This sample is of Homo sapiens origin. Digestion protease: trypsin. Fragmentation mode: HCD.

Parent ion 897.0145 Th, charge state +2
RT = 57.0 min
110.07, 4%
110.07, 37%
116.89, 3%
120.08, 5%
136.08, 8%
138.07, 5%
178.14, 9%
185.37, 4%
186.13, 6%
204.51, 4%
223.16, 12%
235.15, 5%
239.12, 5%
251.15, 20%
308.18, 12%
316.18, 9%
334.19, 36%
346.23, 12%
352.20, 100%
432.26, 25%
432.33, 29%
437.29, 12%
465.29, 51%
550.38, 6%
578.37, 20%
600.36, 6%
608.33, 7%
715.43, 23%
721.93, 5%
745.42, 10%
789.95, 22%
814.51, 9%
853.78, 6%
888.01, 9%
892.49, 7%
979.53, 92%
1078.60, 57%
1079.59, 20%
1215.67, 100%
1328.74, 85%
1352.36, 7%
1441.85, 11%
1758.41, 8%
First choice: ITHILHVSFLAEASVR [secure]
Mods: none
Molecular formula: C82H133N23O22
Matched intensity: 80%
Bonds covered: 9 of 15
Protein: Nectin-4 (NECTIN4, Q96NY8)
Protein positions: 236-251
Precursor neutral mass: 1792.014 Da
Order not shown by the fragments: I1-T2, L10-E12, A13-R16
Fragment ions: {"y11": 1215.67, "b3": 352.20, "y9": 979.53, "y12": 1328.74, "y10": 1078.60, "b4": 465.29, "imm(H)": 110.07, "b3-H2O": 334.19, "y4": 432.26, "b6": 715.43, "y14++": 789.95, "b5": 578.37, "int. HI": 251.15, "a4": 437.29, "int. HI-CO": 223.16, "y7": 745.42, "precursor-H2O++": 888.01, "b7": 814.51, "y11++": 608.33, "y8": 892.49, "imm(F)": 120.08, "int. TH": 239.12}